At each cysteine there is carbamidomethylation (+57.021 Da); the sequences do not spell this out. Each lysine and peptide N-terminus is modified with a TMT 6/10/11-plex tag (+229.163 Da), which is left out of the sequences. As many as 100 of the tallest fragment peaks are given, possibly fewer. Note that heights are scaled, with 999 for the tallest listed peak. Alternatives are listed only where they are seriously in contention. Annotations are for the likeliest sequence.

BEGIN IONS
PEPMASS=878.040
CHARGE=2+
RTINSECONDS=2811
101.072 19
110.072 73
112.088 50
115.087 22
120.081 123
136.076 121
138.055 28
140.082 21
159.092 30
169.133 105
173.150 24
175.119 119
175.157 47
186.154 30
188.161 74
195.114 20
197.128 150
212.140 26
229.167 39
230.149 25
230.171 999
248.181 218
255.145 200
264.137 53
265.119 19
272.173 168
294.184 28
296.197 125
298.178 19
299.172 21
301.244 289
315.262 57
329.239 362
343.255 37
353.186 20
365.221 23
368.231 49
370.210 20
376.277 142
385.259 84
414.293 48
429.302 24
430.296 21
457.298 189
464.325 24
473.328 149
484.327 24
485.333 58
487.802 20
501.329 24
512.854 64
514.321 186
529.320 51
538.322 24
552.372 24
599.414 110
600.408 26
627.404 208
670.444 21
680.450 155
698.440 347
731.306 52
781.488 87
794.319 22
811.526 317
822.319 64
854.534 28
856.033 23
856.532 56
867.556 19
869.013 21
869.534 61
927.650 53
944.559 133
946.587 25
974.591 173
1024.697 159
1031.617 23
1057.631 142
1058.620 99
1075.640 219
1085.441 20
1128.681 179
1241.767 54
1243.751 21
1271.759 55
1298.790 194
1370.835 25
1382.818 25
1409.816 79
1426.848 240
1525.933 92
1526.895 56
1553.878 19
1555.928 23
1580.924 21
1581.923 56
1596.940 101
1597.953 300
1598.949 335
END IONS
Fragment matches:
y1+: 175.119
y2+: 272.173
y3+: 385.259
y4+: 484.327
y6+: 680.450
y7+: 781.488
y8+: 944.559
y9++: 529.320
y10+: 1128.681
y11+: 1241.767
y12+: 1298.790
y13+: 1426.848
b1+: 329.239
b2+: 457.298
b3+: 514.321
b4+: 627.404
b5+: 698.440
b6+: 811.526
b7+: 974.591
b8+: 1075.640
b10+: 1271.759
b11+: 1370.835
y2-NH3+: 255.145
y3-NH3+: 368.231
y13-NH3+: 1409.816
b8-NH3+: 1058.620
a1+: 301.244
a2+: 429.302
a4+: 599.414
a5+: 670.444
prec-NH3++: 869.534
int. PV-CO: 169.133
int. PV: 197.128
int. YT: 265.119
int. PVV: 296.197
int. TPV: 298.178
int. QGL: 299.172
int. QGLA: 370.210
imm(Q): 101.072
imm(R-NH3): 112.088
imm(Y): 136.076
tag ion: 230.171
Peptide matches:
  VQGLALYTPVVLPR 0.99
Chemical formula: C80[13C]4H140N19[15N]O20
Intensity explained: 64%
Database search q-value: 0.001
Organism: Homo sapiens
Residues whose order the peaks leave open: P9-V10

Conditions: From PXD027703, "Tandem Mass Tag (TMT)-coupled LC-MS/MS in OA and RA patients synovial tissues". Source organism: Homo sapiens. Recorded for this sample: run type: fraction series; material: synovial tissue; mixed groups: rheumatoid arthritis pools and osteoarthritis pools; extract: high pH reversed-phase peptide fraction. Proteolytic enzyme: trypsin. Fragment spectra were generated by HCD and measured on Q Exactive.